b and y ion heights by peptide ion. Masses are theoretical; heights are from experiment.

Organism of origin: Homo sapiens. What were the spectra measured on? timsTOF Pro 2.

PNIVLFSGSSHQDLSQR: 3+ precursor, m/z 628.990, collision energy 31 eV
<325.187, 38> (b3); <390.210, 58> (y3); <424.255, 94> (b4); <442.223, 48> (y7++); <503.294, 35> (y4); <537.340, 45> (b5); <557.765, 93> (y10++); <601.281, 42> (y11++)
<618.321, 39> (y5); <674.816, 60> (y12++); <684.408, 31> (b6); <731.358, 100> (y13++); <746.379, 46> (y6); <748.381, 49> (b14++); <771.440, 36> (b7); <780.892, 38> (y14++)
<837.434, 41> (y15++); <883.438, 43> (y7); <894.455, 46> (y16++); <1057.502, 45> (y9); <1114.524, 50> (y10); <1201.556, 32> (y11); <1348.624, 17> (y12)

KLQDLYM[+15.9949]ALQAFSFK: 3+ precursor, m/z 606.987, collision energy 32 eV
<294.181, 49> (y2); <381.213, 87> (y3); <420.734, 40> (y7++); <454.731, 68> (b7++); <485.272, 48> (b4); <490.250, 63> (b8++); <528.282, 73> (y4); <598.356, 92> (b5)
<599.319, 54> (y5); <719.874, 32> (b12++); <727.377, 37> (y6); <761.419, 100> (b6); <840.461, 33> (y7); <911.499, 63> (y8); <979.492, 22> (b8); <1058.534, 24> (y9)
<1092.576, 34> (b9)

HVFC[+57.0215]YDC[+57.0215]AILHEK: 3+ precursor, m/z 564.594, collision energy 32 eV
<237.135, 26> (b2); <276.155, 8> (y2); <320.195, 35> (y5++); <384.203, 32> (b3); <411.666, 28> (b6++); <413.214, 28> (y3); <435.729, 36> (y7++); <526.298, 50> (y4)
<527.199, 33> (b8++); <544.234, 100> (b4); <639.382, 65> (y5); <654.789, 32> (y10++); <707.297, 30> (b5); <710.420, 69> (y6); <728.323, 27> (y11++); <822.324, 31> (b6)
<870.450, 41> (y7); <982.355, 22> (b7); <985.477, 28> (y8); <1053.392, 38> (b8); <1166.476, 32> (b9); <1279.560, 17> (b10)

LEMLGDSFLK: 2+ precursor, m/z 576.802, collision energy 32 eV
<243.134, 62> (b2); <260.197, 73> (y2); <374.174, 72> (b3); <494.297, 100> (y4); <609.324, 27> (y5); <666.346, 68> (y6); <746.339, 65> (b7); <779.430, 88> (y7)
<910.470, 54> (y8); <1039.513, 13> (y9)

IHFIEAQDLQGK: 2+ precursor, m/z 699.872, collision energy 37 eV
<251.150, 70> (b2); <332.193, 34> (y3); <398.219, 95> (b3); <445.277, 100> (y4); <511.303, 37> (b4); <560.304, 92> (y5); <640.345, 32> (b5); <688.362, 10> (y6)
<711.382, 30> (b6); <759.400, 54> (y7); <839.441, 49> (b7); <888.442, 68> (y8); <954.468, 48> (b8); <1001.526, 55> (y9); <1067.552, 41> (b9); <1148.595, 58> (y10)
<1195.611, 27> (b10)

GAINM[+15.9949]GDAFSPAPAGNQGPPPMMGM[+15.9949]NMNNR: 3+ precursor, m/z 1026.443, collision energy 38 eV
<242.150, 100> (b3); <356.193, 42> (b4); <403.205, 85> (y3); <492.196, 49> (y8++); <503.228, 49> (b5); <534.245, 49> (y4); <648.288, 75> (y5); <654.769, 76> (y11++)
<675.277, 58> (b7); <703.296, 85> (y12++); <731.807, 68> (y13++); <746.314, 46> (b8); <795.324, 63> (y6); <795.836, 75> (y14++); <852.345, 70> (y7); <881.368, 84> (y16++)
<893.382, 67> (b9); <965.413, 78> (y18++); <980.414, 58> (b10); <983.386, 66> (y8); <1049.458, 90> (y20++); <1148.504, 52> (b12); <1166.508, 88> (y22++); <1308.532, 55> (y11)
<1316.594, 57> (b14); <1405.584, 32> (y12); <1672.738, 6> (b18)

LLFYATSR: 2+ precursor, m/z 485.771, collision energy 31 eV
<227.175, 28> (b2); <363.199, 21> (y3); <374.244, 19> (b3); <434.236, 81> (y4); <597.299, 81> (y5); <608.344, 36> (b5); <744.367, 100> (y6); <857.452, 21> (y7)

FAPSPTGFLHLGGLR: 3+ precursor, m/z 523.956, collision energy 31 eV
<383.240, 63> (y7++); <402.246, 78> (y4); <485.285, 68> (y9++); <515.330, 54> (y5); <535.809, 63> (y10++); <584.335, 100> (y11++); <627.851, 38> (y12++); <652.389, 45> (y6)
<676.378, 52> (y13++); <711.896, 48> (y14++); <765.473, 32> (y7); <912.541, 34> (y8); <969.563, 36> (y9); <1070.611, 46> (y10); <1254.695, 22> (y12)

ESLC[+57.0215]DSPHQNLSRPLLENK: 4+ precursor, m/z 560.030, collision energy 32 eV
<252.145, 22> (y4++); <261.156, 71> (y2); <330.166, 19> (b3); <390.198, 24> (y3); <435.264, 44> (y7++); <478.780, 51> (y8++); <490.197, 28> (b4); <503.282, 52> (y4)
<535.322, 43> (y9++); <592.343, 45> (y10++); <605.224, 24> (b5); <616.366, 18> (y5); <641.280, 6> (b11++); <656.373, 61> (y11++); <692.256, 23> (b6); <713.419, 93> (y6)
<724.902, 99> (y12++); <773.428, 100> (y13++); <816.944, 21> (y14++); <869.520, 29> (y7); <874.458, 47> (y15++); <924.457, 18> (b16++); <954.473, 52> (y16++); <956.552, 33> (y8)
<1011.015, 22> (y17++); <1069.636, 10> (y9); <1183.679, 22> (y10); <1311.738, 25> (y11); <1448.797, 11> (y12)

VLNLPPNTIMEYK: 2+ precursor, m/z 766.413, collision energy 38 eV
<213.160, 100> (b2); <327.203, 68> (b3); <439.219, 64> (y3); <440.287, 58> (b4); <570.259, 44> (y4); <898.434, 55> (y7); <995.487, 54> (y8); <1092.539, 53> (y9)
<1319.666, 30> (y11)

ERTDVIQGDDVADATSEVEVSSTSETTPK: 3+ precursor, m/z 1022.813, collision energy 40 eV
<244.166, 71> (y2); <345.213, 87> (y3); <446.261, 55> (y4); <502.226, 64> (b4); <575.304, 88> (y5); <601.294, 50> (b5); <662.336, 84> (y6); <697.338, 89> (y13++)
<714.378, 100> (b6); <743.344, 81> (b14++); <763.383, 54> (y7); <793.868, 93> (b15++); <837.384, 83> (b16++); <842.437, 77> (b7); <850.415, 62> (y8); <901.906, 53> (b17++)
<937.447, 88> (y9); <951.440, 47> (b18++); <1014.485, 65> (b9); <1015.961, 86> (b19++); <1036.516, 19> (y10); <1065.495, 68> (b20++); <1109.011, 74> (b21++); <1113.001, 96> (y22++)
<1129.512, 41> (b10); <1165.558, 37> (y11); <1177.030, 77> (y23++); <1203.051, 21> (b23++); <1228.580, 35> (b11); <1264.627, 96> (y12); <1299.618, 28> (b12); <1361.612, 69> (b26++)
<1393.669, 36> (y13); <1414.645, 40> (b13)

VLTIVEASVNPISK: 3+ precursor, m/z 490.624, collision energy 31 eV
<314.207, 73> (b3); <347.229, 82> (y3); <427.292, 23> (b4); <444.282, 96> (y4); <526.360, 58> (b5); <558.325, 92> (y5); <655.403, 50> (b6); <657.393, 71> (y6)
<726.440, 80> (b7); <744.425, 100> (y7); <815.462, 92> (y8); <944.505, 37> (y9); <1043.573, 48> (y10); <1156.657, 50> (y11)